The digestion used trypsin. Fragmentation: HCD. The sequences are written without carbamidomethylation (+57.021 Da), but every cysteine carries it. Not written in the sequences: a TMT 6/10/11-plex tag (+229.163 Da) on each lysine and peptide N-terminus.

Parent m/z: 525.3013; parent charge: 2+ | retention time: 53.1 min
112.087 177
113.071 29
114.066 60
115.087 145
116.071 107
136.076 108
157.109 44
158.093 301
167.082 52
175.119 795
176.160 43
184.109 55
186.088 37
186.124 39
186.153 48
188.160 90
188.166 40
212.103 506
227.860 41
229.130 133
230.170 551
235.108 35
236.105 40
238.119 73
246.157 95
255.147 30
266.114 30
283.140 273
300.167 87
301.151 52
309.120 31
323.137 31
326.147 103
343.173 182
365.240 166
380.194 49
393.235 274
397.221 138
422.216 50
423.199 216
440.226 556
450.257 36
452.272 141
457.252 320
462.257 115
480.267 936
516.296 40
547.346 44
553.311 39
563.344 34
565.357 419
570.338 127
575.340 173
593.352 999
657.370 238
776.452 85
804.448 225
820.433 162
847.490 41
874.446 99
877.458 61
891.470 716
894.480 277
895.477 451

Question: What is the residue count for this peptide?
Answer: 7 residues.

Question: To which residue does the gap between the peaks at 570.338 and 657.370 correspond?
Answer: Peak-to-peak difference 87.032; matches serine (S), residue mass 87.032.

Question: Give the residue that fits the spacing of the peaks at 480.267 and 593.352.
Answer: Here the gap is 113.085, a match for leucine or isoleucine (L/I) with its residue mass of 113.084.

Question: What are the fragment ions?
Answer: 593.352 b3, 480.267 b2, 175.119 y1, 440.226 y4-NH3, 230.170 tag ion, 212.103 int(PN), 565.357 a3, 457.252 y4, 158.093 y1-NH3, 393.235 b1, 283.140 int(PNA), 657.370 y6, 804.448 b5, 343.173 y3-NH3, 112.087 imm. R-NH3, 575.340 b3-H2O, 365.240 a1, 452.272 a2, 229.130 y4++, 570.338 y5, 462.257 b2-H2O, 136.076 imm. Y, 246.157 y2, 776.452 a5, 184.109 int(PN-CO), 157.109 y1-H2O, 516.296 p-H2O++, 553.311 y5-NH3, 186.088 int(NA)

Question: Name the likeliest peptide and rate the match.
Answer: YSLPNAR 0.95

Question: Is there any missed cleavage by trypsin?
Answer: Missed cleavages: none.

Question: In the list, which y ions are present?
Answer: y1, y2, y4, y5 and y6.

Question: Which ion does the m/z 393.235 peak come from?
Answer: Ion b1 is the peak at m/z 393.235: the first residue (Y), charge 1+.